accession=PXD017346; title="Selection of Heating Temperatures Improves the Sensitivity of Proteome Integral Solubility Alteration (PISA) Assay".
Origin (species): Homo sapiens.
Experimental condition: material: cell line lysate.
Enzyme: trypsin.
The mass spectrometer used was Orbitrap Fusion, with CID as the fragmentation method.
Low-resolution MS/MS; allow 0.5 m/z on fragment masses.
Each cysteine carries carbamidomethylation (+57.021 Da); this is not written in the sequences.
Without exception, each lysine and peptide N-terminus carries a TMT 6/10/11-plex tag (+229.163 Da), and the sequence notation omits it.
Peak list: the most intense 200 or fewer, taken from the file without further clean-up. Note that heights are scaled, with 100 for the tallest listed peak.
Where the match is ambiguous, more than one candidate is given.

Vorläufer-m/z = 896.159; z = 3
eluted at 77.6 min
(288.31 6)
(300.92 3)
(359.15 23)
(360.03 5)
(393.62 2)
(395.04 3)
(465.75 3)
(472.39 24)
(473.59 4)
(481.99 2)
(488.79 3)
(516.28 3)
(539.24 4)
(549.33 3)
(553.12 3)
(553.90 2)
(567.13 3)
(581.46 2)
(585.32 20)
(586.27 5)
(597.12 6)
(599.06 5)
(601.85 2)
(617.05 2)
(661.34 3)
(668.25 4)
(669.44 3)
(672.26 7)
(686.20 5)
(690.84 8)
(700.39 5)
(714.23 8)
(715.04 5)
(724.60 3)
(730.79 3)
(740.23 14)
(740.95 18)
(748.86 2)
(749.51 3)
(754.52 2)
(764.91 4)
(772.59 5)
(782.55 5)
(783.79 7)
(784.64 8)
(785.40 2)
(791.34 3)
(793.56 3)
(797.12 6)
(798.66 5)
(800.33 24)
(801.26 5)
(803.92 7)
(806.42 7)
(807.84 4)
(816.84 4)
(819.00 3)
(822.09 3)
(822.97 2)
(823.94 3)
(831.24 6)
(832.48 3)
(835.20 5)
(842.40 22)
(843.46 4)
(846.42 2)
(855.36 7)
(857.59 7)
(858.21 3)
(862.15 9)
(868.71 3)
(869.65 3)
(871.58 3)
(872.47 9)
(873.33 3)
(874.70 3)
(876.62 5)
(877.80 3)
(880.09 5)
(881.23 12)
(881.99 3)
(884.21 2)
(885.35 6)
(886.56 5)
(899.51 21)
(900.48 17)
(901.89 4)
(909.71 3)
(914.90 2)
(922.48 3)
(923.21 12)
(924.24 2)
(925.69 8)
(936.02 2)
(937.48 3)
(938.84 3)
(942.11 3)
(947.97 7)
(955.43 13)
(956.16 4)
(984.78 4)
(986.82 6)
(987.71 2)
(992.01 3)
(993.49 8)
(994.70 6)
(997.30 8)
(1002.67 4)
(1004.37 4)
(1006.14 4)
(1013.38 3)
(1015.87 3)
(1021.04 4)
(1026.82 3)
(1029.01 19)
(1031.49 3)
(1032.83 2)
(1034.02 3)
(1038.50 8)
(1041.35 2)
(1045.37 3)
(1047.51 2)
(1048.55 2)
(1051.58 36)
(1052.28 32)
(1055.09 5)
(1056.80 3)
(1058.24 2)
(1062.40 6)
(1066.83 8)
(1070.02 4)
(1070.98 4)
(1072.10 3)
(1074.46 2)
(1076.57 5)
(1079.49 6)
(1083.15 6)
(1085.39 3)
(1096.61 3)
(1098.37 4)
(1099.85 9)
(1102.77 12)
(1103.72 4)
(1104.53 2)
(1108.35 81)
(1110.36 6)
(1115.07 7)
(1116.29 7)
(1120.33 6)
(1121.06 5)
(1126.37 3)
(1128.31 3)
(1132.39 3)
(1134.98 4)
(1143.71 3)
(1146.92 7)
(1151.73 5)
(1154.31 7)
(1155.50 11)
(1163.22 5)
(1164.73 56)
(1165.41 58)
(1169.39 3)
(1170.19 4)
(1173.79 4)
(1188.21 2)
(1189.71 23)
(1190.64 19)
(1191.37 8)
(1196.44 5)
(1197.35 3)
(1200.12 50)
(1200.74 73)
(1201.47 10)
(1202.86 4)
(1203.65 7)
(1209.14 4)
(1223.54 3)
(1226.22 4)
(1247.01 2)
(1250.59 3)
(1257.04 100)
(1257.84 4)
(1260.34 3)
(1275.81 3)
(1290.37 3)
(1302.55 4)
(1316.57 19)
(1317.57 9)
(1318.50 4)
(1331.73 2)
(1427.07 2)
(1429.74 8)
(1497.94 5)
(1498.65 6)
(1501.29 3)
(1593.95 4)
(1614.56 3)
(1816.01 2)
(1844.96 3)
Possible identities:
#1 QNLSQVPEADSVSFLQELLALR (prob. 99%)
Calculated mass: 2685.4540 Da
Intensity explained: 42%
Backbone bonds with an ion: 11 of 21
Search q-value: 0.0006
Taxon: Homo sapiens
Order not fixed by the main ion series: N2-S4, P7-V12, Q16-L19
Fragment annotation:
  359.15 y_3
  842.40 y_7
  955.43 y_8
  1102.77 y_9
  1189.71 y_10
  1165.41 y_21(2+)
  672.26 b_4
  800.33 b_5
  899.51 b_6
  1844.96 b_15
  923.21 b_15(2+)
  1164.73 b_19(2+)
  1200.12 b_20(2+)
  1257.04 b_21(2+)
  740.23 b_12-18(2+)
  1155.50 b_19-18(2+)
  472.39 y_4 or b_2
  585.32 y_5 or b_3
  1051.58 y_19(2+) or b_17(2+)
  1108.35 y_20(2+) or b_18(2+)
  360.03 y_3 13C
  801.26 b_5 13C
  843.46 y_7 13C
  1103.72 y_9 13C
  1190.64 y_10 13C